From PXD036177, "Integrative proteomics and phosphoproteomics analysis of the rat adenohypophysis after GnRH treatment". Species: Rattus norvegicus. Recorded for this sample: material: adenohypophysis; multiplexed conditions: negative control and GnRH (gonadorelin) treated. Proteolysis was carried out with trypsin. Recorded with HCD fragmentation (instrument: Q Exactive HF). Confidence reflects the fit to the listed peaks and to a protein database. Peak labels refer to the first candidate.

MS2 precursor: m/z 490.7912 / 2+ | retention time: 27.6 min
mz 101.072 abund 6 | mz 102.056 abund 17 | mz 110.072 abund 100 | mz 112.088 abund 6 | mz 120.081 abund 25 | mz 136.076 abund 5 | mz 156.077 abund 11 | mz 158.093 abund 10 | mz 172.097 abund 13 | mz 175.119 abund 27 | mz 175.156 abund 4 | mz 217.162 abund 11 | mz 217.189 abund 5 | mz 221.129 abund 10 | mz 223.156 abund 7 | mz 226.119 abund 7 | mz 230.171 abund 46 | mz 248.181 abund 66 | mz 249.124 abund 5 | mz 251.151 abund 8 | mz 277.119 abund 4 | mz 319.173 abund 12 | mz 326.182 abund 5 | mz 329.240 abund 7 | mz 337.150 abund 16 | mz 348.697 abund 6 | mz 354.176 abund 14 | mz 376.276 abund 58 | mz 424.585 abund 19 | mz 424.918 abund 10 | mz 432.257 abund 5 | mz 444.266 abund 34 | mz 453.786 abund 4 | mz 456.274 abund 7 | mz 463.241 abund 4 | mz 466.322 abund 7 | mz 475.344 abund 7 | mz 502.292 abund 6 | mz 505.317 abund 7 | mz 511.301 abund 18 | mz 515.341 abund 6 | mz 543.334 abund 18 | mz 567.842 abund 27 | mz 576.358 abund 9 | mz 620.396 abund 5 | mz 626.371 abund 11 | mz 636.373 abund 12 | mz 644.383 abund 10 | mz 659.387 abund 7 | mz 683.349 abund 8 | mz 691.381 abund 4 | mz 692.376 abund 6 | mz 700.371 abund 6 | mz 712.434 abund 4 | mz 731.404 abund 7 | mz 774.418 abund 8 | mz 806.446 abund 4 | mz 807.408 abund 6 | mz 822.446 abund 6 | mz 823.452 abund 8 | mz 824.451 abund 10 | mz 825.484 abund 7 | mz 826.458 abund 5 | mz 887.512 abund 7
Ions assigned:
230.171,whole tag
175.119,y1
120.081,imm. F
158.093,y1-NH3
659.387,b5
112.088,imm. R-NH3
515.341,b3
806.446,b6
Proposed peptide: [TMT6plex]-ATLSGFR
P(correct): 0.90
Mods: a TMT 6/10/11-plex tag on the N-terminus; Molecular formula: C41[13C]4H74N11[15N]O12; Monoisotopic mass: 979.5654 Da; Error: +2.5 ppm; Intensity explained: 16%; Bonds covered: 3 of 6; Protein match: Beta-galactoside alpha-2,6-sialyltransferase 1 (St6gal1, P13721); Location: 393-399; Species: Rattus norvegicus; Measured neutral mass: 979.568 Da; Order not shown by the fragments: A1-L3, S4-G5